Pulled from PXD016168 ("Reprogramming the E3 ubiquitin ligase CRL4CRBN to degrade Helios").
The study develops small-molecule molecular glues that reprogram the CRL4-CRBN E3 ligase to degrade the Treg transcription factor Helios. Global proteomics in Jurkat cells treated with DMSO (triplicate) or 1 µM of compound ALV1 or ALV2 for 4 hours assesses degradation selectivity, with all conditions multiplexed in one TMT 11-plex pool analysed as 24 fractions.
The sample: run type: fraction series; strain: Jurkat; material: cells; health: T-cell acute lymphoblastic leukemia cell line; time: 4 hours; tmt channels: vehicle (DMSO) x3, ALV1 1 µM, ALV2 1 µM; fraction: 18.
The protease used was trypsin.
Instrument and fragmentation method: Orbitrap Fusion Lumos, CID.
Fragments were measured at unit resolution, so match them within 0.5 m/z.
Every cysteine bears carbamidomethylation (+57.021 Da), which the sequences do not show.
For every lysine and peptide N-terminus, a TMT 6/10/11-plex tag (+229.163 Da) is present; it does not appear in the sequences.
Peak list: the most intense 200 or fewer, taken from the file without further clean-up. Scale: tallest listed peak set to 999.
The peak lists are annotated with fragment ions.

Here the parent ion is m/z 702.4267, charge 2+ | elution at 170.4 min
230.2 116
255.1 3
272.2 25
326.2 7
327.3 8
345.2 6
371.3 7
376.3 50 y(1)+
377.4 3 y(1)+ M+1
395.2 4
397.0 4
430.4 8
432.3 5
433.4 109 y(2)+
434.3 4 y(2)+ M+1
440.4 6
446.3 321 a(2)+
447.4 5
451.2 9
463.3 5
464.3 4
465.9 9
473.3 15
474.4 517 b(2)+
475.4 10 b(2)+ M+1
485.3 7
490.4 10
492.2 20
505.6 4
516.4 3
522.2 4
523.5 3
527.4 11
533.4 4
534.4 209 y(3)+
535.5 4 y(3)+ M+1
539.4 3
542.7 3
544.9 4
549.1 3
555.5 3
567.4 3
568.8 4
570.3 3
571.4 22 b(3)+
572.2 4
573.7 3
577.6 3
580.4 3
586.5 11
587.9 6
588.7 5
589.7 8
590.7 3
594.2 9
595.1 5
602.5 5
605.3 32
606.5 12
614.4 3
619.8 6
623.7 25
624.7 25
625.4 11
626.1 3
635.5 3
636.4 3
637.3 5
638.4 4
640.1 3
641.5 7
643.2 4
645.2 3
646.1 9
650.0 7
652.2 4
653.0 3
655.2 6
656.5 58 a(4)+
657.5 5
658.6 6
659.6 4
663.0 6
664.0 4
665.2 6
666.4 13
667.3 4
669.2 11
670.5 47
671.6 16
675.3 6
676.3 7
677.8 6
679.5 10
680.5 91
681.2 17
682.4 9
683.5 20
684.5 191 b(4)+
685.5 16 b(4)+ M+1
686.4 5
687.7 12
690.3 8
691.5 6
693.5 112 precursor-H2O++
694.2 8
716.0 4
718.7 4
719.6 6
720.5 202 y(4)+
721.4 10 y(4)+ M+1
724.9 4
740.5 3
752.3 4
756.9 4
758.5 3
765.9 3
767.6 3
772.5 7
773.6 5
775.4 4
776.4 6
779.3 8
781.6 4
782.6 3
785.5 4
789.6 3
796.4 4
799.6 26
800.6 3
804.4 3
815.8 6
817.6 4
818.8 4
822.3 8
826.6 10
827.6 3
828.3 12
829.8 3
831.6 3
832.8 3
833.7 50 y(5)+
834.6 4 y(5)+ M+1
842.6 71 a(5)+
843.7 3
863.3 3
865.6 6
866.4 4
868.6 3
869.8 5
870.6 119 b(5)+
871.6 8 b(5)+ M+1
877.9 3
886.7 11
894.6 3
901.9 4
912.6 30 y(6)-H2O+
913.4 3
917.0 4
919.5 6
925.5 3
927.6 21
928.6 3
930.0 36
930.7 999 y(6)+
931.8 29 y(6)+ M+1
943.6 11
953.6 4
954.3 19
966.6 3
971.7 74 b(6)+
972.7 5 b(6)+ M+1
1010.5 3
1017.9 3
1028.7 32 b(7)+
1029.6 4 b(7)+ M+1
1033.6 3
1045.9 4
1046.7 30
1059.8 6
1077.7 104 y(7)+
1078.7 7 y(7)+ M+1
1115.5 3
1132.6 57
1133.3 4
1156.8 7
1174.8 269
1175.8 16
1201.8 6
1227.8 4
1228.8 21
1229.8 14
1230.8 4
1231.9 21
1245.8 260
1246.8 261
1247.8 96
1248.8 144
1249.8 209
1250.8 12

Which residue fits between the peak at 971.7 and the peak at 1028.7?
Gap: 57.0 | Match: glycine (G) | Residue mass: 57.0

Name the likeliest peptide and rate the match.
{"PFPLWTGK": "99%"}

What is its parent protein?
DNA-directed RNA polymerase I subunit RPA1 (POLR1A, O95602), residues 678 to 685.